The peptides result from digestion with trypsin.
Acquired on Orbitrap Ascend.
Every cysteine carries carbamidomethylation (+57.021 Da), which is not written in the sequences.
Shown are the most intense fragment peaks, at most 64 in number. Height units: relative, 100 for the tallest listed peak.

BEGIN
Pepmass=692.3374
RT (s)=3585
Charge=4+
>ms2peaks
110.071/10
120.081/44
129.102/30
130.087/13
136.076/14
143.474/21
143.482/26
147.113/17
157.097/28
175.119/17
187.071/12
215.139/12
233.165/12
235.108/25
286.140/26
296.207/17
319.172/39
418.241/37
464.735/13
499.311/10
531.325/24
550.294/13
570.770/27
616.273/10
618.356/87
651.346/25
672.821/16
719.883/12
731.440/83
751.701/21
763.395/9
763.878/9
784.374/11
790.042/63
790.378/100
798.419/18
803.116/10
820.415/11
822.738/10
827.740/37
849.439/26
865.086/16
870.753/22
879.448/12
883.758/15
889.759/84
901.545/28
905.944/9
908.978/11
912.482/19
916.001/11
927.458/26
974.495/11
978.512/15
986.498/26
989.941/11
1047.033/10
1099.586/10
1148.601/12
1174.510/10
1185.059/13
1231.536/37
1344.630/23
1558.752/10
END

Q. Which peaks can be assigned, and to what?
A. y1 +K at 147.11, y7 at 849.44, y8 +H at 986.50, y9 +I at 1099.59, y9(2+) at 550.29, y12(2+) +PLE at 719.88, y13(2+) +S at 763.40, y15(2+) +YK at 908.98, y17(2+) +FE at 1047.03, y18(3+) +C at 751.70, y19(3+) +N[Deamidated] at 790.04, y20(3+) +L at 827.74, y21(3+) +E at 870.75, y22(3+) +G at 889.76, b2 +VG at 157.10, b3 +E at 286.14, y1-NH3 at 130.09, a2 at 129.10, Imm-H at 110.07, Imm-F at 120.08, Imm-Y at 136.08, y19(3+)+i at 790.38

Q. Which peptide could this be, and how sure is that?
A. VGELN[Deamidated]CFEYKSPLEIHTIEDMIK - 90%; alternatively VGELNCFEYKSPLEIHTIEDMIK selected as M+1 - 5%
Deamidation and a 13C precursor both add about 1 Da.

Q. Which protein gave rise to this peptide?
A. Condensin complex subunit dpy-26 (dpy-26, G5EGE9), residues 67 to 89.

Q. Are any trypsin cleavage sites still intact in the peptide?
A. Yes; the enzyme missed 1, after K10.

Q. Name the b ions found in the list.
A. b2 and b3.